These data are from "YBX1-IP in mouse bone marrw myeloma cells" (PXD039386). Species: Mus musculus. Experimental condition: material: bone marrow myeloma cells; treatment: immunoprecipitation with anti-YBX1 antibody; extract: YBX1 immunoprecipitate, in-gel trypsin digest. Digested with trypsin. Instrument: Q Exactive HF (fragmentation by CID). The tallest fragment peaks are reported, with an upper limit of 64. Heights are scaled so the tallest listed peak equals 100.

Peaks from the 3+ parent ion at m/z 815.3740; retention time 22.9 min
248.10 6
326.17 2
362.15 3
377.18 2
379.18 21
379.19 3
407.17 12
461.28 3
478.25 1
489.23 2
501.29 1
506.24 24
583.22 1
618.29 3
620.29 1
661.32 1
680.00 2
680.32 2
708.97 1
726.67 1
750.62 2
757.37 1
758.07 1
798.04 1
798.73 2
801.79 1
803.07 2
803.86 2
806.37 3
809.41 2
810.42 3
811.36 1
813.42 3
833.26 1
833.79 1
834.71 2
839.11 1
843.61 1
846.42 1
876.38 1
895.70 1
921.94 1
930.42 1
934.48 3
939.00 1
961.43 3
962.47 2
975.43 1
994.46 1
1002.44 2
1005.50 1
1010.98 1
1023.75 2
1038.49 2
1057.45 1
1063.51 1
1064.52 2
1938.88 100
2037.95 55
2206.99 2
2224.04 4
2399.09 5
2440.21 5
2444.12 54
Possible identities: {"(cam)-YWVPVEYEEEEKTEDKEGK": "weak"}
Neutral mass: 2443.100 Da
What each peak is:
248.10 6 ?
326.17 2 internal PVE
362.15 3 ?
377.18 2 ?
379.18 21 a2
379.19 3 ?
407.17 12 b2
461.28 3 y4
478.25 1 a3
489.23 2 internal PVEY
501.29 1 ?
506.24 24 b3
583.22 1 ?
618.29 3 ?
620.29 1 ?
661.32 1 y11++
680.00 2 ?
680.32 2 ?
708.97 1 ?
726.67 1 ?
750.62 2 ?
757.37 1 ?
758.07 1 ?
798.04 1 ?
798.73 2 ?
801.79 1 ?
803.07 2 ?
803.86 2 ?
806.37 3 ?
809.41 2 ?
810.42 3 ?
811.36 1 b12-NH3++
813.42 3 ?
833.26 1 ?
833.79 1 ?
834.71 2 ?
839.11 1 ?
843.61 1 ?
846.42 1 ?
876.38 1 ?
895.70 1 ?
921.94 1 ?
930.42 1 ?
934.48 3 y8
939.00 1 ?
961.43 3 y16-NH3++
962.47 2 ?
975.43 1 ?
994.46 1 b7
1002.44 2 ?
1005.50 1 ?
1010.98 1 y17-NH3++
1023.75 2 ?
1038.49 2 ?
1057.45 1 ?
1063.51 1 y9
1064.52 2 y9 M+1
1938.88 100 y16
2037.95 55 y17
2206.99 2 y18-NH3
2224.04 4 y18
2399.09 5 ?
2440.21 5 ?
2444.12 54 prec